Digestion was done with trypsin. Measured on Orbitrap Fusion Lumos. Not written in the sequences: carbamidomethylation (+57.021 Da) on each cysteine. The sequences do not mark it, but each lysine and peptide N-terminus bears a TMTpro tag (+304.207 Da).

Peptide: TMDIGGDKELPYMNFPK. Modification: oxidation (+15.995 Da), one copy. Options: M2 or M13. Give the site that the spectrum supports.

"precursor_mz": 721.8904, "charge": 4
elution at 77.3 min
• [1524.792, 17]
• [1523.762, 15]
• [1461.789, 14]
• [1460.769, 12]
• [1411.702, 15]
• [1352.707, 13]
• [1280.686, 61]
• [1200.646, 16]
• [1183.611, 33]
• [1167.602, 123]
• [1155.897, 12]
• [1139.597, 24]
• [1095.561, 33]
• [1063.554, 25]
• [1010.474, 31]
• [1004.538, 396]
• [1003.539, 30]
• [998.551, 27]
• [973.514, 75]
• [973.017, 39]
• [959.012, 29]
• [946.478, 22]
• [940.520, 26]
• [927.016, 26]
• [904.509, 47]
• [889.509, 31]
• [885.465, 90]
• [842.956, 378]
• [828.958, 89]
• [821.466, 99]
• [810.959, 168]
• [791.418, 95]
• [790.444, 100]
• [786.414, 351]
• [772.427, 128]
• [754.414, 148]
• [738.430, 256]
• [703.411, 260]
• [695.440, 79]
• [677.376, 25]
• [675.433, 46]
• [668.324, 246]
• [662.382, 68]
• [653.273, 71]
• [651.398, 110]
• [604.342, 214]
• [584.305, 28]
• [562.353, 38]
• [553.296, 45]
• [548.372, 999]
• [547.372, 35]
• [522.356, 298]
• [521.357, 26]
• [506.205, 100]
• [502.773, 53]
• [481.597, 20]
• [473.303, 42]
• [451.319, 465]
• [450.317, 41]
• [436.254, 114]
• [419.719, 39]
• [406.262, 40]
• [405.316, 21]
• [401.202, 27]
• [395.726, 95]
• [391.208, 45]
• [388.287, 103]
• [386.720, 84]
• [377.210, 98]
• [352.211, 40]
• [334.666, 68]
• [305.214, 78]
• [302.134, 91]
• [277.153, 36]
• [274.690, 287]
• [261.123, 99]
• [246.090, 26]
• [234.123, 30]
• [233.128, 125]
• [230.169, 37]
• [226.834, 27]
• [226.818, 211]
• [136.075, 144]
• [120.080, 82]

What is seen for b3 at 668.324, b9^2 at 786.414 and b10^2 at 842.956 fits M2 and does not fit M13. Site = M2; peptide = TM(ox)DIGGDKELPYMNFPK.

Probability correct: 0.99
Ion assignments: 451.319: y1, 548.372: y2, 274.690: y2^2, 695.440: y3, 940.520: y5, 1200.646: y7, 406.262: b1, 553.296: b2, 668.324: b3, 1010.474: b7, 786.414: b9^2, 842.956: b10^2, 973.017: b12^2, 1095.561: b14^2, 1183.611: y7-NH3, 946.478: b7-CH4SO, 506.205: internal-PYMN, 653.273: internal-PYMNF, 662.382: internal-GGDK, 675.433: internal-KEL, 677.376: internal-DKE, 120.080: imm(F), 136.075: imm(Y), 305.214: tag ion, 973.514: b12^2 13C